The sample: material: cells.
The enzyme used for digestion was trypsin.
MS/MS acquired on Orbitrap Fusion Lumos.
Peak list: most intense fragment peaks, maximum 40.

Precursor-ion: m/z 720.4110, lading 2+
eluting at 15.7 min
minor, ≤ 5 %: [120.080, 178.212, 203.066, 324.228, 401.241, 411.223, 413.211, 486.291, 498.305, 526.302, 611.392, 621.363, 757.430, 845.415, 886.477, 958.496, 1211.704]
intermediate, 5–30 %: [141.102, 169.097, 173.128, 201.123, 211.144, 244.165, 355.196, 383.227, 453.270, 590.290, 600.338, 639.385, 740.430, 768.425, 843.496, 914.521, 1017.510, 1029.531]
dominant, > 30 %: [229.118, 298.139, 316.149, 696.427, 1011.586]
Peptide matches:
#1 IDSLPAFPLLEPK	very high
Modified residues: none
Precursor error: +0.2 ppm
Intensity explained: 76%
Bond coverage: 7 of 12
Measured neutral mass: 1438.807 Da
Annotation:
  120.08 imm. F
  141.10 internal-PA-CO
  169.10 internal-PA
  201.12 a2+
  203.07 internal-DS
  211.14 internal-LP
  229.12 b2+
  244.17 y2+
  298.14 b3-H2O+
  316.15 b3+
  324.23 internal-PLL
  355.20 y3-H2O+
  411.22 b4-H2O+
  453.27 internal-PLLE
  486.29 y4+
  526.30 internal-PAFPL
  639.39 internal-PAFPLL
  696.43 y6+
  843.50 y7+
  1011.59 y9+
  1211.70 y11+